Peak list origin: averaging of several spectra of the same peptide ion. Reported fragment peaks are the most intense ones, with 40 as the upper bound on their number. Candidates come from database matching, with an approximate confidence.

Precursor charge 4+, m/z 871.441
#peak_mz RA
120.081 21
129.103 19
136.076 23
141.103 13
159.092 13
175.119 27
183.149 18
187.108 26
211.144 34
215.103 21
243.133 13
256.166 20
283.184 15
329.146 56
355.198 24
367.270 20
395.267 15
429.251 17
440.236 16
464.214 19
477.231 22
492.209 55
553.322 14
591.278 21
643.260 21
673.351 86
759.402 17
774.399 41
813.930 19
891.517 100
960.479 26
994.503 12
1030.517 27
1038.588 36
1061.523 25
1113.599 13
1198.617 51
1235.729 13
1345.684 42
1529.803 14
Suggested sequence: DVNYVPQNTSDAPAIPSVALQQLTWTPVDQSK - probable
Modified residues: none
Theoretical neutral mass: 3481.7365 Da
Explained intensity: 46%
Peak annotations: 477.231 is y4 | 673.351 is y6 | 774.399 is y7 | 960.479 is y8 | 1061.523 is y9 | 215.103 is b2 | 329.146 is b3 | 492.209 is b4 | 591.278 is b5 | 129.103 is y1-H2O | 187.108 is a2 | 464.214 is a4 | 355.198 is int. PSVA | 643.260 is int. PQNTSD | 136.076 is imm Y | 159.092 is imm W

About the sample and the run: The sample analysed here came from Escherichia coli. Ions fragmented via HCD.